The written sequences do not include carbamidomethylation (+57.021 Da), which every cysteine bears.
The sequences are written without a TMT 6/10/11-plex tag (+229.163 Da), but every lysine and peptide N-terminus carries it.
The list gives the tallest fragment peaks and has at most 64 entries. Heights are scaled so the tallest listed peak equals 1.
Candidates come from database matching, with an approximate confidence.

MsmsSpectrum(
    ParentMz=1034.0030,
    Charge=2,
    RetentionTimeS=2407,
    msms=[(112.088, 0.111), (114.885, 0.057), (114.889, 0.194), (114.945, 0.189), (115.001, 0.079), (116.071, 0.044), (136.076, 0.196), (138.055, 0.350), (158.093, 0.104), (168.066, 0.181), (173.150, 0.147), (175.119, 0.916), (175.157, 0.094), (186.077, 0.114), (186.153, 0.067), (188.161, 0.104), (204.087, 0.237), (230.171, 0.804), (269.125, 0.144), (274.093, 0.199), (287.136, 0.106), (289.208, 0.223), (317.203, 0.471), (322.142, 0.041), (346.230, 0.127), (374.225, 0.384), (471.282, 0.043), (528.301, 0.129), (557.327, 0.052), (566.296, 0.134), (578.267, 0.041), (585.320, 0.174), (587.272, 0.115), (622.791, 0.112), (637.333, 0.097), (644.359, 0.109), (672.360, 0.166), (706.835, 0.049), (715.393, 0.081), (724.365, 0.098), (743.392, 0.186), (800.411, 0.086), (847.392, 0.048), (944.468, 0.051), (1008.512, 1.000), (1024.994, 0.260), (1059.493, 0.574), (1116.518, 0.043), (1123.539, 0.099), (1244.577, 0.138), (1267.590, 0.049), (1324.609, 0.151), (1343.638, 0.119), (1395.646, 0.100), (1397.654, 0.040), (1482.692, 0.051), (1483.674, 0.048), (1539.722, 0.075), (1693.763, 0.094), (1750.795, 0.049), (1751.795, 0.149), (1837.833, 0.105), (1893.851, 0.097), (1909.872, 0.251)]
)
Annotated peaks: 1008.512 y(10)+; 175.119 y(1)+; 230.171 cleaved tag; 1059.493 b(11)+; 317.203 b(1)+; 374.225 b(2)+; 1024.994 precursor-H2O++; 289.208 a(1)+; 136.076 Y immonium; 743.392 b(7)+; 585.320 b(5)+; 672.360 b(6)+; 1324.609 y(14)+; 269.125 internal GPGG; 1244.577 b(14)+; 566.296 y(4)+; 528.301 b(4)+; 346.230 a(2)+; 1343.638 b(15)+; 112.088 R-NH3 immonium; 644.359 a(6)+; 287.136 y(2)-NH3+; 158.093 y(1)-NH3+; 1395.646 y(15)+; 1123.539 y(11)+; 724.365 y(6)+; 637.333 y(5)+; 1693.763 y(19)+; 800.411 b(8)+; 715.393 a(7)+; 1539.722 y(17)+; 557.327 a(5)+; 1482.692 y(16)+; 944.468 b(10)+; 1750.795 y(20)+; 1267.590 y(13)+; 847.392 y(19)++; 471.282 b(3)+; 1116.518 b(12)+; 322.142 internal SAY
Possible sequences:
1. SGPGGSAGGSDGGAVSAYVER, high, 99%
PTMs: only the fixed ones
Calculated monoisotopic mass: 2065.9868 Da
Precursor error: +2.3 ppm
Intensity explained: 72%
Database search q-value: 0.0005
Protein match: Adenylyl cyclase-associated protein (CAP1, I3K7S3)
Residues: 22-42
Measured neutral mass: 2065.991 Da
Termini: one end was not made by the enzyme
Order not shown by the fragments: G9-S10, G13-A14, Y18-E20

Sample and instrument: Origin (species): Oreochromis niloticus niloticus. Conditions of this sample: fraction: 5. Digestion was done with trypsin. The mass spectrometer used was Q Exactive, with HCD as the fragmentation method.